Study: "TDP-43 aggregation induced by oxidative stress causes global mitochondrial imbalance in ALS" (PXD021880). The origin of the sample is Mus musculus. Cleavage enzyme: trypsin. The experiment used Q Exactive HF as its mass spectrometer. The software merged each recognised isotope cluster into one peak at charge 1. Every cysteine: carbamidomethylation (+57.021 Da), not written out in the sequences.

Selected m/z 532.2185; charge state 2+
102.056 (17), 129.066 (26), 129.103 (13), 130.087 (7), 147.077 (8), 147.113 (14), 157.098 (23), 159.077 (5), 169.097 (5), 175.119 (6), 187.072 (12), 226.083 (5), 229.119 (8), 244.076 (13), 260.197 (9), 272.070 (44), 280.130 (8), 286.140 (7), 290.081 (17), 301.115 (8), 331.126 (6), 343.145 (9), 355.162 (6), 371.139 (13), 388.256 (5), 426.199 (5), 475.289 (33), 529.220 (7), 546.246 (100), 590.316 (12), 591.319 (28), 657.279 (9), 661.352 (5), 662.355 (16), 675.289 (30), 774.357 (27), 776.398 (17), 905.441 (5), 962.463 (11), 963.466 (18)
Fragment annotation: y1 +R at 175.119, y4 +PNC at 546.246, y5 +E at 675.289, y6 +V at 774.357, b2 +EC at 290.081, y4-NH3 at 529.220, y5-H2O at 657.279, b2-H2O at 272.070, b3-H2O at 371.139, a1 at 102.056, VE internal at 229.119
Matches: {"ECVEPNCR": "99%"}
Chemical formula: C40H66N14O16S2; Precursor mass error: +0.2 ppm; Explained intensity: 45%; Organism: Mus musculus; Measured neutral mass: 1062.422 Da; Peptide ends: one end was not made by the enzyme